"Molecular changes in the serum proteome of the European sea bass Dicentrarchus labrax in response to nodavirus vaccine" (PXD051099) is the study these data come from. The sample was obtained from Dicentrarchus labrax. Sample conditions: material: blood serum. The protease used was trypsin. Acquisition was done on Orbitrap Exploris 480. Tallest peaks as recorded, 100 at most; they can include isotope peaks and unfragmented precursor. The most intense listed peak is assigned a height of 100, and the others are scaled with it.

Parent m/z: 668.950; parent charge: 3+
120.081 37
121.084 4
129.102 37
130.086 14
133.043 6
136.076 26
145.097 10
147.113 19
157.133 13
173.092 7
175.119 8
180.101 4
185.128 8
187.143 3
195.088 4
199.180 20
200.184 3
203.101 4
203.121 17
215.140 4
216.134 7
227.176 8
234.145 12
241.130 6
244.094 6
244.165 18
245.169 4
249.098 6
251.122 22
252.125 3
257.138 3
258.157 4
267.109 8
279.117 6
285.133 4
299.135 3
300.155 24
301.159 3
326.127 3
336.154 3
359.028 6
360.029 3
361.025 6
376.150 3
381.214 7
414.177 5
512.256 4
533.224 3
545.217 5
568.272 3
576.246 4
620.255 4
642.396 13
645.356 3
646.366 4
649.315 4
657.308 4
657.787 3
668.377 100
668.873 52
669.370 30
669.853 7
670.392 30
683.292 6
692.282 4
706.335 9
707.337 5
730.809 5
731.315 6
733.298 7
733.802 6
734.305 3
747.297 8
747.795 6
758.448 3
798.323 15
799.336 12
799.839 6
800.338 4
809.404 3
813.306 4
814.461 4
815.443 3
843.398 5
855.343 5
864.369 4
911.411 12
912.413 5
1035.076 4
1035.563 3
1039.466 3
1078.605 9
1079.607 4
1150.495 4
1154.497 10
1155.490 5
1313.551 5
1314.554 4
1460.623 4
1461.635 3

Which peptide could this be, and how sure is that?
FMEHFYC[Carbamidomethyl]FHGHMFSK (confidence 99%)

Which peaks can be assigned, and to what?
147.113	y1
234.145	y2
381.214	y3
512.256	y4
649.315	y5
706.335	y6
843.398	y7
1150.495	y9
1313.551	y10
1460.623	y11
730.809	y11^2+
576.246	y13^3+
279.117	b2
545.217	b4
692.282	b5
855.343	b6
747.297	b11^2+
129.102	y1-H2O
130.086	y1-NH3
216.134	y2-H2O
251.122	a2
326.127	internal GHM
414.177	internal EHF
120.081	imm F
133.043	imm C(cam)
136.076	imm Y
121.084	imm F iso1
252.125	a2 iso1
707.337	y6 iso1
731.315	y11^2+ iso1
747.795	b11^2+ iso1
1314.554	y10 iso1
1461.635	y11 iso1